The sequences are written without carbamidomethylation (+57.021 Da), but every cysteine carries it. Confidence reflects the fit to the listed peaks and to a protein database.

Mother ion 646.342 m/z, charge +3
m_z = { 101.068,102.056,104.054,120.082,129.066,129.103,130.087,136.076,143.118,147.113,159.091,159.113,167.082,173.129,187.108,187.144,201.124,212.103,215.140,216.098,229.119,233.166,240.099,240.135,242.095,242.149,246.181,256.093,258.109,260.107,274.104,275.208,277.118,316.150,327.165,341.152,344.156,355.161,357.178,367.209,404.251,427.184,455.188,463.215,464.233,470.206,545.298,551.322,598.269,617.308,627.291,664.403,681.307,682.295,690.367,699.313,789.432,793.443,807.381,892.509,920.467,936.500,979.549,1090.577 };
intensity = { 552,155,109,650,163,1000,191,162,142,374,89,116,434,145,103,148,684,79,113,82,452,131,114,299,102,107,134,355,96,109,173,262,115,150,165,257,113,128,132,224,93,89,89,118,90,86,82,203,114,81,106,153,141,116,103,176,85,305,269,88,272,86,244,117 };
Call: QMVEQTLQSVELFEKK
Estimated confidence: 99%
Molecular formula: C85H141N21O28S; Theoretical neutral mass: 1935.9976 Da; Bond coverage: 9 of 15; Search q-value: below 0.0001
Annotation: imm. E at 102.056 | imm. M at 104.054 | imm. F at 120.082 | y1-H2O at 129.103 | y1-NH3 at 130.087 | y1 at 147.113 | b2-H2O at 242.095 | b2 at 260.107 | y2 at 275.208 | internal SVE at 316.150 | internal VEQ at 357.178 | y3 at 404.251 | b4-H2O at 470.206 | y9-H2O^2 at 545.298 | y4 at 551.322 | b5-H2O at 598.269 | y5 at 664.403 | b6-H2O at 699.313 | y6 at 793.443 | y7 at 892.509 | y8 at 979.549 | y9-NH3 at 1090.577

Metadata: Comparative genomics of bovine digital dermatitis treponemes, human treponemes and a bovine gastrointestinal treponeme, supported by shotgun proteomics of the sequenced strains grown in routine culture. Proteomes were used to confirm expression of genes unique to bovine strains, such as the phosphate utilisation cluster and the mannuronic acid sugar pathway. Conditions of this sample: material: cell pellet. Protease for the digest: trypsin. What were the spectra measured on? Q Exactive.